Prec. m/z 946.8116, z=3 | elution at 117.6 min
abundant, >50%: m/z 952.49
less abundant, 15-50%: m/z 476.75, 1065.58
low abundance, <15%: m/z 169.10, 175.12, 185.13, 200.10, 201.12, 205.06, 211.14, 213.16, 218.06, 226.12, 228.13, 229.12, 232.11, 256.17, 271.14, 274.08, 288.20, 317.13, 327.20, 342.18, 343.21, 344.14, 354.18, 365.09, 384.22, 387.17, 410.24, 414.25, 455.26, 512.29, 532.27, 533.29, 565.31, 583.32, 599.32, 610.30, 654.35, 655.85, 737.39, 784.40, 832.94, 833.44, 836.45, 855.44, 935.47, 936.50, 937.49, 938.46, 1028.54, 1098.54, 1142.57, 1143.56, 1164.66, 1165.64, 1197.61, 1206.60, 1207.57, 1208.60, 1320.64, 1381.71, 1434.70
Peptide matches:
1. AALAGAGAATVDEVLM(ox)GC(cam)VLPAGQGQAPAR (0.99)
Modifications: oxidation on M16 and carbamidomethylation on C18; Calculated monoisotopic mass: 2837.4164 Da; Bonds covered: 19 of 29; Protein: Acetyl-CoA C-acetyltransferase (SPO3408, Q5LN04); Order taken from the database: A1-L3, T10-D12, L15-M16, G17-V19, G23-Q24, G25-Q26, P28-A29
Matched peaks: 175.12 [y1 +R] | 343.21 [y3 +PA] | 414.25 [y4 +A] | 599.32 [y6 +GQ] | 784.40 [y8 +GQ] | 855.44 [y9 +A] | 952.49 [y10 +P] | 476.75 [y10^2] | 1065.58 [y11 +L] | 533.29 [y11^2] | 1381.71 [y14 +GC(cam)V] | 935.47 [y18^2] | 256.17 [b3 +AAL] | 327.20 [b4 +A] | 384.22 [b5 +G] | 455.26 [b6 +A] | 512.29 [b7 +G] | 583.32 [b8 +A] | 654.35 [b9 +A] | 1098.54 [b13] | 1197.61 [b14 +V] | 565.31 [b8-H2O] | 737.39 [b10-H2O] | 836.45 [b11-H2O] | 169.10 [int. PA] | 185.13 [int. AL] | 200.10 [int. QA] | 201.12 [int. TV] | 205.06 [int. M(ox)G] | 211.14 [int. LP] | 213.16 [int. VL] | 218.06 [int. GC(cam)] | 226.12 [int. PAG] | 229.12 [int. EV] | 271.14 [int. AGAA] | 317.13 [int. GC(cam)V] | 344.14 [int. VDE] | 354.18 [int. PAGQ] | 365.09 [int. M(ox)GC(cam)]

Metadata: Organisms in this study: Alteromonas macleodii and Ruegeria pomeroyi DSS-3. Protein extracts, tryptic digest; trap and C18 Reprosil-Gold nanoLC column, 190 min formic acid/acetonitrile gradient; Orbitrap Fusion, orbitrap MS1 at 240000 resolution, data-dependent ion-trap MS/MS, label-free. The sample: strain: DSS-3; material: cells; medium: acetate. Proteins were cut into peptides with trypsin. Instrument: Orbitrap Fusion.